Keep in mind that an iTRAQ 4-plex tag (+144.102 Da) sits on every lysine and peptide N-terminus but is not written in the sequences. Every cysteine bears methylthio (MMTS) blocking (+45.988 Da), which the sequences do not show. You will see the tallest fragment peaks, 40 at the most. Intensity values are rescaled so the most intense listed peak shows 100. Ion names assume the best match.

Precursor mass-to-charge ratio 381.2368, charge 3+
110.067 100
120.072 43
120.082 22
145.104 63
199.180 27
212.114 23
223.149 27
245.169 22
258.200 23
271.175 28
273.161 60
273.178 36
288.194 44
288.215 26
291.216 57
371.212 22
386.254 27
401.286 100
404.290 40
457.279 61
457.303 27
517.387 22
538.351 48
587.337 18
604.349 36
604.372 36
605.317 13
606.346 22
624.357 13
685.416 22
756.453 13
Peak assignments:
401.29: y3+ +LLR
538.35: y4+ +H
685.42: y5+ +F
756.45: y6+ +A
386.25: b2+ +QI
604.35: b4+ +AF
371.21: b5++ +H
271.18: y2-NH3+
587.34: b4-NH3+
245.17: a1+
120.08: imm(F)
Ranked matches:
* QIAFHLLR (confidence 95%)
Explained intensity: 32%
Backbone bonds with an ion: 4 of 7
Residues the ladder does not order: Q1-I2, L6-R8

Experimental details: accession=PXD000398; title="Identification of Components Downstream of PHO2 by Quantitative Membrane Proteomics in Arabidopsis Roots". Sample: Arabidopsis thaliana. Proteins were digested with trypsin. The mass spectrometer was TripleTOF 5600.